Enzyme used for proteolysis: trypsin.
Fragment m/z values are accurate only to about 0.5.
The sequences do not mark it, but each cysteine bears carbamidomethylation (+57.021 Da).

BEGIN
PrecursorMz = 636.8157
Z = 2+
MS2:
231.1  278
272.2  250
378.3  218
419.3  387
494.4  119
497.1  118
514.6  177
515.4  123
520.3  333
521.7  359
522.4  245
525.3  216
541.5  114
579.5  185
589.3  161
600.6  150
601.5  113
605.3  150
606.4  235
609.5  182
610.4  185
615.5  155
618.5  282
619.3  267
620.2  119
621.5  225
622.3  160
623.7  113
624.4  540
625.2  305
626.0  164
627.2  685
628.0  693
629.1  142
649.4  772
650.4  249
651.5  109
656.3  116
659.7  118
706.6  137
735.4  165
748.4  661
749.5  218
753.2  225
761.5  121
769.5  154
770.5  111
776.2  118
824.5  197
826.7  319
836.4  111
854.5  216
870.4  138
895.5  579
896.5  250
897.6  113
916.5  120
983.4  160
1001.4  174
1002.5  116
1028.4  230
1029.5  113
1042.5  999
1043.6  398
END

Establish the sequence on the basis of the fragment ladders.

The precursor has m/z 636.8157 and charge 2+, which gives a neutral mass of 1271.617 Da.

The y-ion series, read from the C-terminus, with a start of 19.018 (water plus a proton):
y2 272.2: +253.2 = perhaps P + R (order unknown)
y3 419.3: +147.1 = F
y4 520.3: +101.0 = T
y5 649.4: +129.1 = E
y6 748.4: +99.0 = V
y7 895.5: +147.1 = F
y8 1042.5: +147.0 = F
Difference between MH+ and the last y ion: 230.1 = perhaps D + D, or E + T, or M + V (order unknown)

The b series goes from the N-terminus, and its starting value is a proton (1.007):
b2 231.1: +230.1 = perhaps D + D, or E + T, or M + V (order unknown)
b3 378.3: +147.2 = F
b4 525.3: +147.0 = F
b5 624.4: +99.1 = V
b7 854.5: +230.1 = perhaps D + D, or E + T, or M + V (order unknown)
b8 1001.4: +146.9 = F
Beyond the last b ion, up to the whole peptide (MH+, less water): 253.2 = perhaps P + R (order unknown)

These steps get as far as [230.1 Da]FFVETF[253.2 Da], leaving the gaps open.

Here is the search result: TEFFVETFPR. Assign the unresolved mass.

- TE: calculated 230.090, observed 230.1
- PR: calculated 253.154, observed 253.2
Total: 1271.619 Da calculated, 1271.617 Da from the precursor.

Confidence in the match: very high
Fragment annotation: 231.1 b2, 272.2 y2, 378.3 b3, 419.3 y3, 520.3 y4, 521.7 y8(2+), 525.3 b4, 606.4 b5-18, 624.4 b5, 628.0 precursor-18(2+), 649.4 y5, 650.4 y5 13C, 735.4 b6-18, 748.4 y6, 749.5 y6 13C, 836.4 b7-18, 854.5 b7, 895.5 y7, 896.5 y7 13C, 983.4 b8-18, 1001.4 b8, 1002.5 b8 13C, 1042.5 y8, 1043.6 y8 13C